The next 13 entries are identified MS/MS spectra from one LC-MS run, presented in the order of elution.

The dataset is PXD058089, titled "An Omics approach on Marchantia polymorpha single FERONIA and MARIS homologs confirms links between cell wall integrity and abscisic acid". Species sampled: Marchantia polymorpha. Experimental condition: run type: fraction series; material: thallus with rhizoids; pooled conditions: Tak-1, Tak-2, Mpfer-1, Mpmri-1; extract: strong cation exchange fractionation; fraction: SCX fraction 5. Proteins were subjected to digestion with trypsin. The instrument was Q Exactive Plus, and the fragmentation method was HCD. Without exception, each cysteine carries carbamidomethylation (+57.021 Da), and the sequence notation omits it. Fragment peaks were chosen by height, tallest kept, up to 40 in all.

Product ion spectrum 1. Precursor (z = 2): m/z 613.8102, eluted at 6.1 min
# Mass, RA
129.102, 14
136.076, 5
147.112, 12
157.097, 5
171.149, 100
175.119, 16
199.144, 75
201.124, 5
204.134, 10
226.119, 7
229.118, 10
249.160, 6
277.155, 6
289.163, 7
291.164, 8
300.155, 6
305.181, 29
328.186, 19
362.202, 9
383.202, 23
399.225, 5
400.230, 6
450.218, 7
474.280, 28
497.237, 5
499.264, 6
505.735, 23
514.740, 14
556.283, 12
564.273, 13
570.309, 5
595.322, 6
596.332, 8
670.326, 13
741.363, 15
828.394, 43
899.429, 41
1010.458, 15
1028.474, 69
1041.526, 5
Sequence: VVEASANGHAGSK - 99%
Error: +0.6 ppm | Species: Marchantia polymorpha | Observed mass: 1225.606 Da
Marked peaks:
| m/z | ion |
|---|---|
| 171.15 | a2 |
| 199.14 | b2 |
| 1028.47 | y11 |
| 828.39 | y9 |
| 899.43 | y10 |
| 505.74 | y11-H2O^2 |
| 328.19 | b3 |
| 741.36 | y8 |
| 1010.46 | y11-H2O |
| 514.74 | y11^2 |
| 129.10 | y1-H2O |
| 670.33 | y7 |
| 564.27 | y12^2 |
| 556.28 | y6 |
| 147.11 | y1 |
| 229.12 | int. VE |
| 362.20 | y4 |
| 291.16 | y3 |
| 450.22 | y10^2 |
| 300.16 | int. VEA |
| 499.26 | y5 |
| 497.24 | b11^2 |
| 201.12 | int. VE-CO |
| 399.23 | b4 |

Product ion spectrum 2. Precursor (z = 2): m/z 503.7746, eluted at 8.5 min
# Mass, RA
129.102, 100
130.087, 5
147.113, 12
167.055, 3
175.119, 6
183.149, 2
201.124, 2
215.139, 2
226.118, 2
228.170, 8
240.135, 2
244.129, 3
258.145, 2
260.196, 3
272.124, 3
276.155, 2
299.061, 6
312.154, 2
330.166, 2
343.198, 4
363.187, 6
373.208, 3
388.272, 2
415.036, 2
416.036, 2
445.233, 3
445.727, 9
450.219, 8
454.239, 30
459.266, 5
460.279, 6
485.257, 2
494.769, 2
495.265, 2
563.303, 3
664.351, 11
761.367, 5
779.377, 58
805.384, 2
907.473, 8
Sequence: VKDTLSSEK - 99%
Error: +0.4 ppm | Observed mass: 1005.535 Da
Marked peaks:
| m/z | ion |
|---|---|
| 129.10 | y1-H2O |
| 779.38 | y7 |
| 454.24 | y8^2 |
| 147.11 | y1 |
| 664.35 | y6 |
| 445.73 | y8-NH3^2 |
| 228.17 | b2 |
| 907.47 | y8 |
| 450.22 | y4 |
| 363.19 | y3 |
| 761.37 | y7-H2O |
| 130.09 | y1-NH3 |
| 343.20 | b3 |
| 563.30 | y5 |
| 244.13 | int. KD |
| 445.23 | y8-H2O^2 |
| 312.15 | int. DTL-H2O |
| 494.77 | prec-H2O^2 |
| 215.14 | int. TL |
| 258.15 | y2-H2O |
| 276.16 | y2 |
| 495.27 | prec-NH3^2 |
| 201.12 | int. LS |
| 330.17 | int. DTL |

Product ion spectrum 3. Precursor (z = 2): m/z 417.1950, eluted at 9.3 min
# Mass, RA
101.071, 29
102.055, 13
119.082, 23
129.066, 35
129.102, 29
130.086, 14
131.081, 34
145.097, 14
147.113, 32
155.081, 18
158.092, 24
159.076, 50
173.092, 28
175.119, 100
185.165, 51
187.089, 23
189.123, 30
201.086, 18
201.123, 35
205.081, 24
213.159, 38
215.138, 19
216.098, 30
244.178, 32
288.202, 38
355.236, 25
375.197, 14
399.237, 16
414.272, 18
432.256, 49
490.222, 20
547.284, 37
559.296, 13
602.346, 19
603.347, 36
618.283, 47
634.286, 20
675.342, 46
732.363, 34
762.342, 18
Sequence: AGADMGPSK - 90%
Error: +0.7 ppm | Species: Marchantia polymorpha | Observed mass: 832.375 Da
Marked peaks:
| m/z | ion |
|---|---|
| 129.07 | b2 |
| 147.11 | y1 |
| 129.10 | y1-H2O |
| 101.07 | a2 |
| 634.29 | y6 |
| 762.34 | y8 |
| 130.09 | y1-NH3 |

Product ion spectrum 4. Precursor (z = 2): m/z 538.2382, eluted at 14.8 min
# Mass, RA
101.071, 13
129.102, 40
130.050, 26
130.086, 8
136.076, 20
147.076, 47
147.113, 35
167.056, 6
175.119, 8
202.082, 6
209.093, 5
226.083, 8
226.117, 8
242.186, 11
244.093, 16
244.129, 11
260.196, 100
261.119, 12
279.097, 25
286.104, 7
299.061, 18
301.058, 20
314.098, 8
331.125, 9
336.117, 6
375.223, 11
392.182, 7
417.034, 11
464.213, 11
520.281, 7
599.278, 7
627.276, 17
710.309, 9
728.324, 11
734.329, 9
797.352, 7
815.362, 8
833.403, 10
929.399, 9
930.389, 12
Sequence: KDGYYTSNQ - 99%
Error: +0.0 ppm | Species: Marchantia polymorpha | Observed mass: 1074.462 Da
Marked peaks:
| m/z | ion |
|---|---|
| 147.08 | y1 |
| 130.05 | y1-NH3 |
| 136.08 | imm(Y) |
| 627.28 | b5 |
| 244.09 | y2-NH3 |
| 101.07 | imm(Q) |
| 261.12 | y2 |
| 244.13 | b2 |
| 728.32 | b6 |
| 464.21 | b4 |
| 331.13 | y3-NH3 |
| 929.40 | b8 |
| 710.31 | b6-H2O |
| 815.36 | b7 |
| 226.12 | b2-H2O |
| 797.35 | b7-H2O |
| 599.28 | a5 |
| 336.12 | int. DGY |

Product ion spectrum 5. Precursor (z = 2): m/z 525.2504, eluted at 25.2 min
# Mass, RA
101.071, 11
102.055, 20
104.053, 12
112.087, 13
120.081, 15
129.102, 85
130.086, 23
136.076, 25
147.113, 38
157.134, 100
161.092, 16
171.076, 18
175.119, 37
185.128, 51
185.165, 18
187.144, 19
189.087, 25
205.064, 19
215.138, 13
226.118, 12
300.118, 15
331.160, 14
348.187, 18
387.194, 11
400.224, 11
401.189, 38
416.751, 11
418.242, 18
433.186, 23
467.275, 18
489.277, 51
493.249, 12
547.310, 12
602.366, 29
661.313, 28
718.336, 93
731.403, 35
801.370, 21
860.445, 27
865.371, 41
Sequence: ALM(+15.99)GPTDSNK - 99%
Error: +0.3 ppm | Observed mass: 1048.486 Da
Marked peaks:
| m/z | ion |
|---|---|
| 157.13 | a2 |
| 718.34 | y7 |
| 129.10 | y1-H2O |
| 185.13 | b2 |
| 865.37 | y8 |
| 147.11 | y1 |
| 401.19 | y8-CH4SO^2 |
| 661.31 | y6 |
| 433.19 | y8^2 |
| 130.09 | y1-NH3 |
| 801.37 | y8-CH4SO |
| 205.06 | int. M(+15.99)G |
| 348.19 | y3 |
| 331.16 | y6^2 |
| 104.05 | imm(M) |
| 493.25 | prec-CH4SO^2 |

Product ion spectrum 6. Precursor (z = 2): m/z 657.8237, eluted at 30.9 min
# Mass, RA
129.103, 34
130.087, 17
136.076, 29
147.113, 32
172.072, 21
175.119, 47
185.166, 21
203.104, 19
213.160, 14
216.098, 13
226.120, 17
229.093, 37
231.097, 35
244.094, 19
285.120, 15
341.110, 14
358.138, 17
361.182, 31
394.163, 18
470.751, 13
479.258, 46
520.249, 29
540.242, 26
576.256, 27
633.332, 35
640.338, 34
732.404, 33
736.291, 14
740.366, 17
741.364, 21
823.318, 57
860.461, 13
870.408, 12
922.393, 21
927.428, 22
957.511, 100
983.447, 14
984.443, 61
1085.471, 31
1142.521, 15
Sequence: GGNEPQVLNGSSR - 99%
Error: +0.3 ppm | Species: Marchantia polymorpha | Observed mass: 1313.633 Da
Marked peaks:
| m/z | ion |
|---|---|
| 957.51 | y9 |
| 175.12 | y1 |
| 479.26 | y9^2 |
| 229.09 | b3 |
| 633.33 | y6 |
| 732.40 | y7 |
| 520.25 | y5 |
| 358.14 | b4 |
| 341.11 | b4-NH3 |
| 470.75 | y9-NH3^2 |
| 860.46 | y8 |

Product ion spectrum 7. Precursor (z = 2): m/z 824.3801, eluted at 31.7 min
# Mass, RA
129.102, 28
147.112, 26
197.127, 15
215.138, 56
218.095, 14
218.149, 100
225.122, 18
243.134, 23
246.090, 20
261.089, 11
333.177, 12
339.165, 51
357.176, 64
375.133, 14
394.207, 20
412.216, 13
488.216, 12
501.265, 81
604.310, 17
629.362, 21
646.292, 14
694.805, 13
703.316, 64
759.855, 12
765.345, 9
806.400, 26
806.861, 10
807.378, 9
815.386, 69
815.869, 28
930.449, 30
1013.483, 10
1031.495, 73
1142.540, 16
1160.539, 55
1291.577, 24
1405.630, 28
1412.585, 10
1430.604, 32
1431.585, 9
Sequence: EINMETDGEKPADAK - 99%
Error: -0.1 ppm | Species: Marchantia polymorpha | Observed mass: 1646.746 Da
Marked peaks:
| m/z | ion |
|---|---|
| 218.15 | y2 |
| 501.27 | y5 |
| 1031.50 | y10 |
| 703.32 | y13^2 |
| 357.18 | b3 |
| 215.14 | a2 |
| 1160.54 | y11 |
| 339.17 | b3-H2O |
| 1430.60 | b13 |
| 930.45 | y9 |
| 815.87 | prec-NH3^2 |
| 129.10 | y1-H2O |
| 1405.63 | y13 |
| 147.11 | y1 |
| 1291.58 | y12 |
| 243.13 | b2 |
| 629.36 | y6 |
| 246.09 | int. NM |
| 225.12 | b2-H2O |
| 646.29 | y12^2 |
| 375.13 | int. NME |
| 218.10 | int. NM-CO |
| 412.22 | int. GEKP |
| 694.81 | y13-NH3^2 |
| 333.18 | y3 |
| 488.22 | b4 |
| 759.86 | y14^2 |
| 261.09 | int. ME |
| 1013.48 | y10-H2O |
| 1412.59 | b13-H2O |

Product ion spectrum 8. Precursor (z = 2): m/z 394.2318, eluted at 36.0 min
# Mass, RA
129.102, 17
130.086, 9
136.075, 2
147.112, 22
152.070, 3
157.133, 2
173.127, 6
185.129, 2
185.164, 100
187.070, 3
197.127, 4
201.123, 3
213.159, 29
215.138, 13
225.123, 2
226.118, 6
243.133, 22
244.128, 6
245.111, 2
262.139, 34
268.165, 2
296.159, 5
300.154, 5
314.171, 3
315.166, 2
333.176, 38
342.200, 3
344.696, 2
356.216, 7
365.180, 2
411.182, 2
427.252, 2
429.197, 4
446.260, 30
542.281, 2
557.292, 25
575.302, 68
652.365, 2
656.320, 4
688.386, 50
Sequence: VLELADK - 99%
Error: +0.4 ppm | Observed mass: 786.449 Da
Marked peaks:
| m/z | ion |
|---|---|
| 185.16 | a2 |
| 575.30 | y5 |
| 688.39 | y6 |
| 333.18 | y3 |
| 262.14 | y2 |
| 446.26 | y4 |
| 213.16 | b2 |
| 557.29 | y5-H2O |
| 147.11 | y1 |
| 243.13 | int. LE |
| 129.10 | y1-H2O |
| 215.14 | int. LE-CO |
| 130.09 | y1-NH3 |
| 356.22 | int. LEL |
| 244.13 | y2-H2O |
| 296.16 | int. ELA-H2O |
| 300.15 | int. LAD |
| 429.20 | int. ELAD |
| 342.20 | b3 |
| 187.07 | int. AD |
| 314.17 | int. ELA |
| 185.13 | int. LA |
| 245.11 | y2-NH3 |
| 315.17 | y3-H2O |
| 225.12 | int. LE-H2O |
| 157.13 | int. LA-CO |
| 427.25 | int. LELA |
| 344.70 | y6^2 |

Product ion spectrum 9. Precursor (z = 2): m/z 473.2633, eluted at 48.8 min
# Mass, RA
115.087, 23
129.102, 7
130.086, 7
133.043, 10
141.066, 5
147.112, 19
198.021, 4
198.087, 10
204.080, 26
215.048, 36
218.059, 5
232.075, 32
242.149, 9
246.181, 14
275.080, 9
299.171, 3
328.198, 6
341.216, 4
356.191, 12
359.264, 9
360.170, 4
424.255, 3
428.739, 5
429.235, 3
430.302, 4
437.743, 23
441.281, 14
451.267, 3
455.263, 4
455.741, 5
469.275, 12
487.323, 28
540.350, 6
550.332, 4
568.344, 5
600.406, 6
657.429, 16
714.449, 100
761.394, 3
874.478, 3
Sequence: ACGGIGALVK - 99%
Error: +0.8 ppm | Observed mass: 944.512 Da
Marked peaks:
| m/z | ion |
|---|---|
| 714.45 | y8 |
| 232.08 | b2 |
| 487.32 | y5 |
| 204.08 | a2 |
| 437.74 | y9^2 |
| 147.11 | y1 |
| 657.43 | y7 |
| 246.18 | y2 |
| 133.04 | imm(C(cam)) |
| 359.26 | y3 |
| 242.15 | int. IGA |
| 275.08 | int. CGG |
| 129.10 | y1-H2O |
| 130.09 | y1-NH3 |
| 600.41 | y6 |
| 218.06 | int. CG |
| 430.30 | y4 |
| 341.22 | int. GALV |
| 874.48 | y9 |
| 299.17 | int. GIGA |
| 429.24 | y9-NH3^2 |

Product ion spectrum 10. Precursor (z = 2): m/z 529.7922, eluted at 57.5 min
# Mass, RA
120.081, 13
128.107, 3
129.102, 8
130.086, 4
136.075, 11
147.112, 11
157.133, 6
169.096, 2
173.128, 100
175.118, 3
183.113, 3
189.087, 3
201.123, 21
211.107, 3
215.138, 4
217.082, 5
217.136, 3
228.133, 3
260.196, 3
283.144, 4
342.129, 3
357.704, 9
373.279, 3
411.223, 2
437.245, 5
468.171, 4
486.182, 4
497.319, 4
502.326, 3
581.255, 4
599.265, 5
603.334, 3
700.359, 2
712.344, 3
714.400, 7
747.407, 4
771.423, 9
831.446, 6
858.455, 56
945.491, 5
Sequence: LNDLDIVEK - 90%
Error: +4.1 ppm | Observed mass: 1057.570 Da
Marked peaks:
| m/z | ion |
|---|---|
| 147.11 | y1 |
| 129.10 | y1-H2O |
| 831.45 | y7 |
| 945.49 | y8 |
| 130.09 | y1-NH3 |
| 228.13 | b2 |
| 603.33 | y5 |
| 211.11 | b2-NH3 |

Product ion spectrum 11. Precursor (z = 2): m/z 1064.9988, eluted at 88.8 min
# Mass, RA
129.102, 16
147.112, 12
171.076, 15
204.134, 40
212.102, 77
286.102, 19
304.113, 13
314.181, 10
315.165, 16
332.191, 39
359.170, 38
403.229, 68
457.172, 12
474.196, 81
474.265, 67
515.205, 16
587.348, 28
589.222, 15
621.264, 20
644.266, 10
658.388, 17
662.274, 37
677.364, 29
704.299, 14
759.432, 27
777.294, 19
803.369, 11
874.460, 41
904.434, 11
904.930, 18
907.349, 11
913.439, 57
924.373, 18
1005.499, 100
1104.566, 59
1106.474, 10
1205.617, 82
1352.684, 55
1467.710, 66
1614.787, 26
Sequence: STDPNFDFTVMDTALAAQGK - 99%
Error: +2.2 ppm | Species: Marchantia polymorpha | Observed mass: 2127.983 Da
Marked peaks:
| m/z | ion |
|---|---|
| 1005.50 | y10 |
| 1205.62 | y12 |
| 474.20 | int. DPNF |
| 212.10 | int. PN |
| 403.23 | y4 |
| 474.27 | y5 |
| 1467.71 | y14 |
| 1104.57 | y11 |
| 913.44 | y17^2 |
| 1352.68 | y13 |
| 874.46 | y9 |
| 204.13 | y2 |
| 332.19 | y3 |
| 359.17 | int. PNF |
| 662.27 | b6 |
| 587.35 | y6 |
| 759.43 | y8 |
| 1614.79 | y15 |
| 621.26 | int. PNFDF |
| 286.10 | b3-H2O |
| 904.93 | y17-NH3^2 |
| 924.37 | b8 |
| 658.39 | y7 |
| 515.21 | b5 |
| 129.10 | y1-H2O |
| 315.17 | y3-NH3 |
| 171.08 | b2-H2O |
| 304.11 | b3 |
| 147.11 | y1 |
| 904.43 | y17-H2O^2 |
| 907.35 | b8-NH3 |
| 1106.47 | b10-H2O |
| 314.18 | y3-H2O |
| 644.27 | b6-H2O |

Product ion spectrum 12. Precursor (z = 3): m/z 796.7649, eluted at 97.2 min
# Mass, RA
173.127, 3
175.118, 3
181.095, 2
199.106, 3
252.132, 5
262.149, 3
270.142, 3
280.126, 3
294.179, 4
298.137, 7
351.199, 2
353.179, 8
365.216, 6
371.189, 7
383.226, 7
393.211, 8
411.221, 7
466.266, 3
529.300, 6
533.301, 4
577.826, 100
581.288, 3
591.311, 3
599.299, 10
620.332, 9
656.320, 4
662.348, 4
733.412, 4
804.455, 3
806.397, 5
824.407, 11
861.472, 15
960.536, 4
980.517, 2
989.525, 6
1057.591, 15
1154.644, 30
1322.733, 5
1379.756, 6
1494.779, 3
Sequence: (-17.03)-QVSLPTATLDGPAPPVGALSSALSR - 99%
Error: +1.4 ppm | Species: Marchantia polymorpha | Observed mass: 2387.273 Da
Marked peaks:
| m/z | ion |
|---|---|
| 577.83 | y12^2 |
| 1154.64 | y12 |
| 1057.59 | y11 |
| 861.47 | y9 |
| 599.30 | int. PTATLD |
| 620.33 | y6 |
| 393.21 | b4-H2O |
| 411.22 | b4 |
| 371.19 | int. PTAT |
| 383.23 | a4 |
| 298.14 | b3 |
| 989.53 | y21^2 |
| 1379.76 | y15 |
| 529.30 | y11^2 |
| 365.22 | int. APPV |
| 1322.73 | y14 |
| 960.54 | y10 |
| 662.35 | b7-H2O |
| 533.30 | y5 |
| 294.18 | int. PPV |
| 733.41 | y7 |
| 270.14 | a3 |
| 280.13 | b3-H2O |
| 1494.78 | y16 |
| 199.11 | int. PT |
| 804.46 | y8 |
| 175.12 | y1 |
| 591.31 | b6-H2O |
| 262.15 | y2 |
| 351.20 | int. PPVG |
| 181.10 | int. PT-H2O |
| 980.52 | y21-H2O^2 |

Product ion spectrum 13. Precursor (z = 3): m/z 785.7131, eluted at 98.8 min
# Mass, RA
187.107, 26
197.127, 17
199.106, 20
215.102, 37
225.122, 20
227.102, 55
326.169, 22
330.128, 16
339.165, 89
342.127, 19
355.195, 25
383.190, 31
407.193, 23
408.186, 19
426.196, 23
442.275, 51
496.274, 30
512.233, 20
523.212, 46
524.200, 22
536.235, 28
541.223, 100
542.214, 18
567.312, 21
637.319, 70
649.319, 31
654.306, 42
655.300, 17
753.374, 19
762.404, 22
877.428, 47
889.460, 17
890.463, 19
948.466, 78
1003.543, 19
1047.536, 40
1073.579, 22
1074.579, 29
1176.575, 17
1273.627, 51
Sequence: (-17.03)-QLNSDLVDVDPEVADIIEMEK - 99%
Error: -1.0 ppm | Species: Marchantia polymorpha | Observed mass: 2354.117 Da
Marked peaks:
| m/z | ion |
|---|---|
| 541.22 | b5 |
| 339.17 | b3 |
| 948.47 | y8 |
| 637.32 | y11^2 |
| 227.10 | int. PE |
| 1273.63 | y11 |
| 877.43 | y7 |
| 523.21 | b5-H2O |
| 654.31 | b6 |
| 1047.54 | y9 |
| 215.10 | int. VD |
| 649.32 | y5 |
| 536.24 | y4 |
| 187.11 | int. VD-CO |
| 407.19 | y3 |
| 426.20 | b4 |
| 326.17 | int. PEV |
| 524.20 | b5-NH3 |
| 762.40 | y6 |
| 199.11 | int. PE-CO |
| 225.12 | b2 |
| 512.23 | int. PEVAD |
| 408.19 | b4-H2O |
| 342.13 | int. DPE |
| 753.37 | b7 |
| 197.13 | a2 |
| 1176.58 | y10 |
| 330.13 | int. DVD |